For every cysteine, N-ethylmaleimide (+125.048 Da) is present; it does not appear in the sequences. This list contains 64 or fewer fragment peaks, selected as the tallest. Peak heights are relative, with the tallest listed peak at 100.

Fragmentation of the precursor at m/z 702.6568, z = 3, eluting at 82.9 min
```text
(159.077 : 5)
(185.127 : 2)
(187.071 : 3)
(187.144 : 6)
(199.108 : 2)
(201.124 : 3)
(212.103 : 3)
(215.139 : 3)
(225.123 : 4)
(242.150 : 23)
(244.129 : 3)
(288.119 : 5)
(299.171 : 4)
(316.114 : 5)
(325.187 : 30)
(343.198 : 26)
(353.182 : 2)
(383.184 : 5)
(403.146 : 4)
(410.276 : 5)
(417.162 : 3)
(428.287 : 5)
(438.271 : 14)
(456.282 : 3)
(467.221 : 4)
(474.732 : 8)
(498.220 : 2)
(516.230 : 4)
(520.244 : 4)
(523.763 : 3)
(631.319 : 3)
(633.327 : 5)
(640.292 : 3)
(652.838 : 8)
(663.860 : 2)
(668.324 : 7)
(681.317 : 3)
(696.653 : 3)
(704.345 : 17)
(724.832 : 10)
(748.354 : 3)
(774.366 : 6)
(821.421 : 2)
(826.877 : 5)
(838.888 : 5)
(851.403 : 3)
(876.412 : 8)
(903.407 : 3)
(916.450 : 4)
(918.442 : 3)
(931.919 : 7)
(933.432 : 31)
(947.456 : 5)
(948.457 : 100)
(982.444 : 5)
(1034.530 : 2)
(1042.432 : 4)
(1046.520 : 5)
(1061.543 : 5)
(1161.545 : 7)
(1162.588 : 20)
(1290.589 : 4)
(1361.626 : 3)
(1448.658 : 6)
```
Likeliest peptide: AATGEEVSAEDLGGADLHCK[+8.0142]
Conf.: very strong
Modified residues: a heavy SILAC label on K20; Formula: C80[13C]6H136N22[15N]2O35S; Mass error: +1.1 ppm; Explained intensity: 32%; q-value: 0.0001; Protein's organism: Drosophila melanogaster; Neutral mass: 2104.949 Da
What each peak is:
m/z 244.129: b3
m/z 288.119: int. TGE
m/z 299.171: int. LGGA
m/z 316.114: int. GEE
m/z 383.184: y2
m/z 403.146: int. SAED
m/z 417.162: int. TGEE
m/z 467.221: y8^2
m/z 520.244: y3
m/z 523.763: y9^2
m/z 633.327: y4
m/z 640.292: b7-18
m/z 681.317: y12^2
m/z 696.653: p-18^3
m/z 724.832: y13^2
m/z 748.354: y5
m/z 774.366: y14^2
m/z 838.888: y15^2
m/z 876.412: y7
m/z 903.407: y16^2
m/z 931.919: y17^2
m/z 933.432: y8
m/z 982.444: y18^2
m/z 1042.432: b11-18
m/z 1046.520: y9
m/z 1161.545: y10
m/z 1290.589: y11
m/z 1361.626: y12
m/z 1448.658: y13

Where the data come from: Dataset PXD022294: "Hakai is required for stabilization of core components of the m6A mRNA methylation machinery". Material from Drosophila melanogaster was analysed. Experimental condition: strain: S2R+; material: cells; silac mix: Hakai knockdown (heavy) vs lacZ control knockdown (light), forward. Peptides were produced with trypsin as the protease. The instrument in this experiment was Q Exactive Plus; ions were fragmented by HCD.